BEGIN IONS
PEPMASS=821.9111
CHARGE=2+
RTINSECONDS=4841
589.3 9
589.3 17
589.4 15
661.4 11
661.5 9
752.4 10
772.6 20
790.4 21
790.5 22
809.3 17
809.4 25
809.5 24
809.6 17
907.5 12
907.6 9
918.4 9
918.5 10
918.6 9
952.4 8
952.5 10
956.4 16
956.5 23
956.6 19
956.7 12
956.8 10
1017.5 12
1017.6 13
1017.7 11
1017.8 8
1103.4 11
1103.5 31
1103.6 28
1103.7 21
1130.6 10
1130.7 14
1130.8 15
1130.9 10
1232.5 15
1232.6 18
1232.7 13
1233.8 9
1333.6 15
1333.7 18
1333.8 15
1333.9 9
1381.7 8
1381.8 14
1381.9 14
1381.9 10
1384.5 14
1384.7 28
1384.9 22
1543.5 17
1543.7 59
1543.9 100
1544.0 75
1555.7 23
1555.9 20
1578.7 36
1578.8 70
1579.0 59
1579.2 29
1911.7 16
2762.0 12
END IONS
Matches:
#1 VPLTEM[Oxidation]FGYATELR (90%)
Elemental formula: C74H115N17O23S
Precursor error: +0.2 ppm
Cleavages seen: 8 of 13
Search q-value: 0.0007
Neutral mass: 1641.808 Da
Identified fragments: 1543.9 y13, 1103.5 y9, 809.4 y7, 956.5 y8, 772.6 y13^2+, 1333.7 y11, 1232.6 y10, 589.3 y5, 752.4 y6

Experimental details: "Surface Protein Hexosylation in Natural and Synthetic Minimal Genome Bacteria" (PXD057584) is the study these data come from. Species in the dataset: Mycoplasmoides genitalium G37 and Mycoplasma mycoides subsp. capri str. GM12. Recorded for this sample: strain: JCVI-Syn3A; material: membrane-enriched cell fraction; genotype: synthetic minimal genome; medium: SP4 medium with 3 mg/mL maltose; time: stationary phase; extract: trypsin/Lys-C digest, C18 cleanup. Digested with trypsin. The instrument was LTQ Orbitrap Velos Pro. Fragment m/z values are accurate only to about 0.5.